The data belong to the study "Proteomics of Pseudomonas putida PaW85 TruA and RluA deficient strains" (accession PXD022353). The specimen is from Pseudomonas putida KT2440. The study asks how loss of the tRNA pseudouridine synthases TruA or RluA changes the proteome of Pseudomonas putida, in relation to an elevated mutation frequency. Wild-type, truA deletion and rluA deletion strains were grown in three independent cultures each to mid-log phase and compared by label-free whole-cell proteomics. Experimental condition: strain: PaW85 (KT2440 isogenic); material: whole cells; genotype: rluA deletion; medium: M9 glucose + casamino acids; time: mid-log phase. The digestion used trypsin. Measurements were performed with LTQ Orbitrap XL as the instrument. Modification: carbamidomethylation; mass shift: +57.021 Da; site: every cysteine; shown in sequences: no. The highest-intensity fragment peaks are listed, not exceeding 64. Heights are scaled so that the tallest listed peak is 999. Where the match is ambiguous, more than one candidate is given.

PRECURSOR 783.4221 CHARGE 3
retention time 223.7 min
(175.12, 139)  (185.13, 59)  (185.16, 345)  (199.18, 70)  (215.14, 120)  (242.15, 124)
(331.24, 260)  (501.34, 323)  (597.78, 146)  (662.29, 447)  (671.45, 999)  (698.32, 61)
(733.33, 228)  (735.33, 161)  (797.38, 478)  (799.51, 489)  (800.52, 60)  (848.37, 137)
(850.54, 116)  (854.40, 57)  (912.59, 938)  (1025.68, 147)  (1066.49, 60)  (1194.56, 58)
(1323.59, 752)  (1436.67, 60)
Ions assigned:
185.13: internal-IA
185.16: a2
242.15: internal-IQ
331.24: y3
501.34: y5
597.78: b12^2+
662.29: b13^2+
671.45: y7
698.32: b6
797.38: b7
799.51: y8
854.40: b8
912.59: y9
1025.68: y10
1066.49: b10
1194.56: b12
1323.59: b13
1436.67: b14
Putative peptide: VLGCHMVGPDAGEIIQGLGIALK [near certain, 99%]
Elemental formula: C103H174N28O30S2; Share of listed intensity explained: 85%; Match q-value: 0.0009; From protein: Glutathione reductase (gor, Q88GA5); Position in protein: 399-421; Taxon: Pseudomonas putida; Stretches of unproven order: V1-M6, P9-D10, A11-G12, G17-L18, G19-I20, A21-K23